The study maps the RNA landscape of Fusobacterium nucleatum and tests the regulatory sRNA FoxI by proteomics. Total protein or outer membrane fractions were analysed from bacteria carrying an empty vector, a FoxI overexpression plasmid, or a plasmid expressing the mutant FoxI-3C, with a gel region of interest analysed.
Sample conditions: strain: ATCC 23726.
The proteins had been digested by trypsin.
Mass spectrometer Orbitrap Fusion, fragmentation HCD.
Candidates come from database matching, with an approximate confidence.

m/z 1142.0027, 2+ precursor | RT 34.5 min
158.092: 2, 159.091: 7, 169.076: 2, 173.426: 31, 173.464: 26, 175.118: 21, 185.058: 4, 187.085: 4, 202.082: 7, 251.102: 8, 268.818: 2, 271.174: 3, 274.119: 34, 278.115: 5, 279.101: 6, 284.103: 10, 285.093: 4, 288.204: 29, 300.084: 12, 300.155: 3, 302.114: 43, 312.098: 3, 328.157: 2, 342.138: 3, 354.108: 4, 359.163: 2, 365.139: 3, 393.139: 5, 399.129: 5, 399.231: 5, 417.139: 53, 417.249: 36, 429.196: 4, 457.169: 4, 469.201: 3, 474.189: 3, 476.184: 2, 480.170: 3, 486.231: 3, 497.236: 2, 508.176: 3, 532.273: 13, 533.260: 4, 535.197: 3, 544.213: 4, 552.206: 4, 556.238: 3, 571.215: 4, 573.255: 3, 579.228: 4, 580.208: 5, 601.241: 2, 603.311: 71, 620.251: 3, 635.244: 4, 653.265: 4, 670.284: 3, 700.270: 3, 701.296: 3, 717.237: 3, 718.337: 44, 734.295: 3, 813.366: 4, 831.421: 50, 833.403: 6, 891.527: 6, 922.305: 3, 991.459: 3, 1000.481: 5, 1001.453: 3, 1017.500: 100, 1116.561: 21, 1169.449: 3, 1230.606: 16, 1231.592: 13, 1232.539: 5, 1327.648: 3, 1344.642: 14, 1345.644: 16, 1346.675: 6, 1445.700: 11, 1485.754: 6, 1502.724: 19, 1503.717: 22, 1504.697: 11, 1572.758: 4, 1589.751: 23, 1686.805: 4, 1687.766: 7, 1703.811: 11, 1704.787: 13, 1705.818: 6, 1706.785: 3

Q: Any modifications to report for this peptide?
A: Nope.

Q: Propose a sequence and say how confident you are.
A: DWDYNSGTNNVWLDADELR
Estimated probability: 99%

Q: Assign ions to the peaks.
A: 158.092: y1-17 | 159.091: immonium W | 175.118: y1 | 202.082: int. NS | 271.174: y2-17 | 274.119: a2 | 278.115: int. YN | 284.103: b2-18 | 288.204: y2 | 300.155: int. LDA | 302.114: b2 | 393.139: int. DYN | 399.129: b3-18 | 399.231: y3-18 | 417.139: b3 | 417.249: y3 | 429.196: int. ADEL | 480.170: int. DYNS | 486.231: int. WLDA | 532.273: y4 | 552.206: a4 | 580.208: b4 | 603.311: y5 | 718.337: y6 | 831.421: y7 | 922.305: b8-17 | 991.459: y17^2 | 1000.481: y8-17 | 1017.500: y8 | 1116.561: y9 | 1230.606: y10 | 1327.648: y11-17 | 1344.642: y11 | 1345.644: y11 iso1 | 1445.700: y12 | 1502.724: y13 | 1503.717: y13 iso1 | 1572.758: y14-17 | 1589.751: y14 | 1686.805: y15-17 | 1703.811: y15

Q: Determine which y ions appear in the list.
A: y1, y2, y3, y4, y5, y6, y7, y8, y9, y10, y11, y12, y13, y14, y15 and y17.

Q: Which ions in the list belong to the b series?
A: b2, b3 and b4.

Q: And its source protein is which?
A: UDP-N-acetylglucosamine 4,6-dehydratase (pseB, D5RFG3), residues 308 to 326.

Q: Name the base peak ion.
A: The ion observed at m/z 1017.500 is y8. It represents the last 8 residues (WLDADELR), charge 1+.